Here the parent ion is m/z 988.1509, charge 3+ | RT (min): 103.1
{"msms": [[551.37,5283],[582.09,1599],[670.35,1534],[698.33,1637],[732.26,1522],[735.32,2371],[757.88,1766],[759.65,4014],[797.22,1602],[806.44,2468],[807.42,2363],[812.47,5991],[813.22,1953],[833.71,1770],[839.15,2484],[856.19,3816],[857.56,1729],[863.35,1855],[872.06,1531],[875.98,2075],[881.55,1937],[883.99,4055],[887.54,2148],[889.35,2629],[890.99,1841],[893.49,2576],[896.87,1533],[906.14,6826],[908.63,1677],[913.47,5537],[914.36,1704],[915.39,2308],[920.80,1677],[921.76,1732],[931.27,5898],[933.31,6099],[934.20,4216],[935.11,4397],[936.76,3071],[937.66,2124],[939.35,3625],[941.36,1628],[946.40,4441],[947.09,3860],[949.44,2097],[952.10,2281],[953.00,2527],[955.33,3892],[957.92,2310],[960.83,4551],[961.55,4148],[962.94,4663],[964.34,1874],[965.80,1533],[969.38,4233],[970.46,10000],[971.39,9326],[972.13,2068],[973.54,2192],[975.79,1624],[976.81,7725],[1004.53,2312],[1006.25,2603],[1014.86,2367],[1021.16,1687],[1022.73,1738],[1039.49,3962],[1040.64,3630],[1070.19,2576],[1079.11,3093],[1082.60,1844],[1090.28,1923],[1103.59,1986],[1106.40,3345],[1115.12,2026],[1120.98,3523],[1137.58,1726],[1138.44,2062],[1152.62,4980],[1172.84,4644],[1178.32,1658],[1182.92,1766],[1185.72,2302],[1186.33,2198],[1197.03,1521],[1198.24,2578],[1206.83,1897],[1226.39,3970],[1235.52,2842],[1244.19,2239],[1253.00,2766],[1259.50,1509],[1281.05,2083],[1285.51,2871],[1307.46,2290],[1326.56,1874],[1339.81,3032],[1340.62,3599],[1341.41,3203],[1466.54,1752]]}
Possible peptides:
#1 IAVPMFFLAM[Oxidation]DSPQNFDSEALAGTVFK (0.65)
#2 IAVPM[Oxidation]FFLAMDSPQNFDSEALAGTVFK (0.25)
Localization is not certain.
What each peak is, assuming the first: 812.47 = y15++, 913.47 = y17++ or b16++, 551.37 = y5, 1152.62 = y21++, 856.19 = y16++, 1340.62 = y24++, 1079.11 = y20++ or b19++, 1285.51 = b24++, 1070.19 = b19-H2O++ or y20-H2O++, 806.44 = y8 or b7, 735.32 = y7, 1004.53 = y10-H2O, 1206.83 = b22++, 1022.73 = y19++ or y10, 1137.58 = y11 or b10

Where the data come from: Proteins were cut into peptides with trypsin. The method of fragmentation was CID. Fragments were measured at unit resolution, so match them within 0.5 m/z.